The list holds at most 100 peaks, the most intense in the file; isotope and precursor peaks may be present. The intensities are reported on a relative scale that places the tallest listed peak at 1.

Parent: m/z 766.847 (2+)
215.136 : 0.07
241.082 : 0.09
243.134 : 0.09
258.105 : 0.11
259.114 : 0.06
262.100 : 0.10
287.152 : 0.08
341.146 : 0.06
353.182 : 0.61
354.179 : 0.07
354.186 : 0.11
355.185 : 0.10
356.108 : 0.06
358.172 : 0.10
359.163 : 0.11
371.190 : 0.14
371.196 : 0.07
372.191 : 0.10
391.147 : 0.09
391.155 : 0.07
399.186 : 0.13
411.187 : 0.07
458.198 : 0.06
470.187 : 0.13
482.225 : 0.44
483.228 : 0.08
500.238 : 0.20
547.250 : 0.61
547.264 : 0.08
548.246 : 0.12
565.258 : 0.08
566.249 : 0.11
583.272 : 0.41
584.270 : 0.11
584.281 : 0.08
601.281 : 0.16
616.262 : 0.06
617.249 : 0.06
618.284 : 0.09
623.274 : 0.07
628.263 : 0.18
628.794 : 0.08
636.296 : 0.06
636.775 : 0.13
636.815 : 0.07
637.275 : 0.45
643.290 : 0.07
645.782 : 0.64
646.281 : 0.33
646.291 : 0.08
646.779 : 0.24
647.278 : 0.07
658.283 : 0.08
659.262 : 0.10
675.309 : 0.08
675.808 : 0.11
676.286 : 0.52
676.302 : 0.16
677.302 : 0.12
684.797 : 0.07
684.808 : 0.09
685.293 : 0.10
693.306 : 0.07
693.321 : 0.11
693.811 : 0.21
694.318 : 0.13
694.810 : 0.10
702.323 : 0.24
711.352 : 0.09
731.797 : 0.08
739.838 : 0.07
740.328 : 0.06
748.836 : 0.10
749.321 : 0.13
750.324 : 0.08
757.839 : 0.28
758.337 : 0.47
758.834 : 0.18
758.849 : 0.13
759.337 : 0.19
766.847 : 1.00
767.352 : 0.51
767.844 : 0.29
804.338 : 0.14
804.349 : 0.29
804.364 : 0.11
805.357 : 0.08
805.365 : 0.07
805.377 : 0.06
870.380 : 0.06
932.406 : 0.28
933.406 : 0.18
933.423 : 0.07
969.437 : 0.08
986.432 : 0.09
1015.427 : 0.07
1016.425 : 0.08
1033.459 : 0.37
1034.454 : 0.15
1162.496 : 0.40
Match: ELQETQQERENE (99%)
Elemental formula: C60H97N19O28
Calculated mass: 1531.6750 Da
Explained intensity: 69%
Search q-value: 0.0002
Taxon: Mus musculus
Measured neutral mass: 1531.679 Da
Order taken from the database: none
Peak labels: 215.136 a2 | 243.134 b2 | 262.100 y2 | 353.182 b3-H2O | 354.186 b3-H2O 13C | 358.172 int(TQQ) | 371.190 b3 | 391.147 y3 | 458.198 y7-NH3²⁺ | 482.225 b4-H2O | 483.228 b4-H2O 13C | 500.238 b4 | 547.250 y4 | 583.272 b5-H2O | 601.281 b5 | 636.296 b10²⁺ | 636.775 y10-H2O²⁺ | 637.275 y10-NH3²⁺ | 645.782 y10²⁺ | 646.281 y10²⁺ 13C | 646.779 y10²⁺ 13C2 | 647.278 y10²⁺ 13C3 | 658.283 y5-H2O | 659.262 y5-NH3 | 676.286 y5 | 684.808 b11-NH3²⁺ | 693.321 b11²⁺ | 693.811 y11-NH3²⁺ | 694.318 y11-NH3²⁺ 13C | 702.323 y11²⁺ | 757.839 prec-H2O²⁺ | 758.337 prec-NH3²⁺ | 758.834 prec-NH3²⁺ 13C | 759.337 prec-NH3²⁺ 13C2 | 766.847 prec²⁺ | 767.352 prec²⁺ 13C | 804.349 y6 | 805.357 y6 13C | 932.406 y7 | 933.406 y7 13C | 986.432 b8 | 1016.425 y8-NH3 | 1033.459 y8 | 1034.454 y8 13C | 1162.496 y9

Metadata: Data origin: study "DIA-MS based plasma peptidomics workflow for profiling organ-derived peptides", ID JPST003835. The sample was obtained from Mus musculus. Sample details: material: cerebellum; extract: endogenous peptide extract. There was no protease digestion in this experiment. MS used: timsTOF HT.